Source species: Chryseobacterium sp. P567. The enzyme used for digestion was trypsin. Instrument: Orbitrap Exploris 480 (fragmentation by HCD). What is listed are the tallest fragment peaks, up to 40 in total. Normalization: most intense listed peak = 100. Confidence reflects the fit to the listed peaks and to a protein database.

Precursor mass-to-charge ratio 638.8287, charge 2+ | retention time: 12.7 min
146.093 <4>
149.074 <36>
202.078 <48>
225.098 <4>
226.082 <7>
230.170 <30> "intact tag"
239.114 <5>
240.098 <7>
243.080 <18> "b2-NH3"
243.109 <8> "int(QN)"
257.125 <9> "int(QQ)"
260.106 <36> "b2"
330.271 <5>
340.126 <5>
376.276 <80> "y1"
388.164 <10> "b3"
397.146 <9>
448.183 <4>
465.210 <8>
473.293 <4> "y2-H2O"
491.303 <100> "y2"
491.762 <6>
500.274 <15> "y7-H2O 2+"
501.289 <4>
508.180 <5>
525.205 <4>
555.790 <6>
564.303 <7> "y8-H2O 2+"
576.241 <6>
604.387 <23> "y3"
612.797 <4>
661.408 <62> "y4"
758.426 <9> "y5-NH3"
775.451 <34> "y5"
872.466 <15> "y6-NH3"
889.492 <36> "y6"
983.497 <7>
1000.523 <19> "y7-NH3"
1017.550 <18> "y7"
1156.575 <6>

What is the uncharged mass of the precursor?
From (m/z − 1.00728) × 2 we get 1275.643 Da.

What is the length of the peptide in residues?
9 residues long.

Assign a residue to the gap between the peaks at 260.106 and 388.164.
Between the peaks lies a gap of 128.058, matching glutamine (Q), for which the residue mass is 128.059.

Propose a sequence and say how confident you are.
MQQNNGIDK[+229.1629]
ID confidence: 95%

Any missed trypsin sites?
Count: 0.

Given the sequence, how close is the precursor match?
-1.2 ppm, based on a calculated m/z of 638.8295.

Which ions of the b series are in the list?
b2 and b3.